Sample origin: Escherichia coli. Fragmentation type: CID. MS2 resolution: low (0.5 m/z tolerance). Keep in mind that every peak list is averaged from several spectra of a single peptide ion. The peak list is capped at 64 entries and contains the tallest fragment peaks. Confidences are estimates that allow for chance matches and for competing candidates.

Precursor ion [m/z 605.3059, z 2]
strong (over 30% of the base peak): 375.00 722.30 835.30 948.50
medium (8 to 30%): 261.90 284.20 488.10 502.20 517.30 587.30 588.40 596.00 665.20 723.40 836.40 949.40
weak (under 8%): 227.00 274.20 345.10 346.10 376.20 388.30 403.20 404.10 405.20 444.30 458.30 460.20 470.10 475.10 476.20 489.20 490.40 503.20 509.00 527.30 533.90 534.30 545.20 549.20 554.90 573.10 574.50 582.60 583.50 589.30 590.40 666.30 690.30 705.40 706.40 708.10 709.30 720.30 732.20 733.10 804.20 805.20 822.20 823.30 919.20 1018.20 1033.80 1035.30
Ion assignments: {"274.20": "y2 +VR", "388.30": "y3 +N", "502.20": "y4 +N", "665.20": "y5 +Y", "722.30": "y6 +G", "835.30": "y7 +L", "948.50": "y8 +I", "261.90": "b2 +TC(+57.02)", "375.00": "b3 +I", "488.10": "b4 +L", "545.20": "b5 +G", "708.10": "b6 +Y", "822.20": "b7 +N", "1035.30": "b9 +NV", "470.10": "b4-H2O", "690.30": "b6-H2O", "804.20": "b7-H2O", "805.20": "b7-NH3", "919.20": "b8-NH3", "460.20": "a4", "596.00": "precursor-H2O++", "489.20": "b4 iso1", "503.20": "y4 iso1", "666.30": "y5 iso1", "723.40": "y6 iso1", "836.40": "y7 iso1", "949.40": "y8 iso1"}
Proposed peptide: TC(+57.02)ILGYNNVR
Estimated probability: 99%
Modified residues: carbamidomethylation on C2
Calculated monoisotopic mass: 1208.5972 Da
Protein: Exodeoxyribonuclease I (sbcB, P04995)
Residues whose order the peaks leave open: T1-C2